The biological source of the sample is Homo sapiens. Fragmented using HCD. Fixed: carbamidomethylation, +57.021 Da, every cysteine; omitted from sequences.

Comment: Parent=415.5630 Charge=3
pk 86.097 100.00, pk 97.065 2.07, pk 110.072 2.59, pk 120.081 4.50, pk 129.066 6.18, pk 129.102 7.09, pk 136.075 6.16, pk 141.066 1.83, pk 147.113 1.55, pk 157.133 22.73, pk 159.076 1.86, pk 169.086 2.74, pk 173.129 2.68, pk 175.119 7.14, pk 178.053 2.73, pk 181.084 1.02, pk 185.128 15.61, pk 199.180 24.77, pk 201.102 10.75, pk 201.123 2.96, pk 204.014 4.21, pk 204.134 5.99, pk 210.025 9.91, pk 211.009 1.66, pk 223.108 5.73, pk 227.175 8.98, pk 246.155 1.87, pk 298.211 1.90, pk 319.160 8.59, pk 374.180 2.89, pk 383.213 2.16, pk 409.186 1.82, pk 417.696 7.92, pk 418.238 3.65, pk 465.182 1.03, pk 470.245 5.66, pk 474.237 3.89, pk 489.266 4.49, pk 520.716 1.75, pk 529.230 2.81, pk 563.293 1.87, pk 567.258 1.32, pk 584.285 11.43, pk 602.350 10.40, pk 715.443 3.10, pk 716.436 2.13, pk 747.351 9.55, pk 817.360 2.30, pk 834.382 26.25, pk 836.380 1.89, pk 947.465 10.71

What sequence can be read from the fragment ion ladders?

The precursor at m/z 415.5630, charge 3+, has a neutral mass of 1243.667 Da.

y series read C-terminus first; origin at water plus a proton (19.018):
y1 175.119: +156.101 = R
y2 246.155: +71.036 = A
y3 383.213: +137.058 = H
y4 470.245: +87.032 = S
y5 584.285: +114.040 = N
y6 747.351: +163.066 = Y
y7 834.382: +87.031 = S
y8 947.465: +113.083 = L/I
Spacing between the final y ion and MH+: 297.21 = a gap, left open

b ladder as read from the N-terminus, with a proton (1.007) as the base:
b2 185.128: +184.121 = a gap that could be A + L/I
b3 298.211: +113.083 = L/I

Sequence with mass gaps: [184.121]LLSYNSHAR. Mass does not tell L from I, so L stands for either.

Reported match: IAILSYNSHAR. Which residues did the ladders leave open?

Gap 184.121 -> IA (184.121)
Its calculated mass is 1243.667 Da, and the precursor gives 1243.667.

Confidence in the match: 99%
Peaks accounted for: 86.097 imm. L/I, 834.382 y(7)+, 199.180 int. IL-CO, 157.133 a(2)+, 185.128 b(2)+, 584.285 y(5)+, 947.465 y(8)+, 747.351 y(6)+, 227.175 int. IL, 417.696 y(7)++, 175.119 y(1)+, 136.075 imm. Y, 470.245 y(4)+, 474.237 y(8)++, 201.123 int. LS, 374.180 y(6)++, 173.129 int. LS-CO, 110.072 imm. H, 817.360 y(7)-NH3+, 383.213 y(3)+, 298.211 b(3)+, 246.155 y(2)+, 409.186 y(7)-NH3++, 567.258 y(5)-NH3+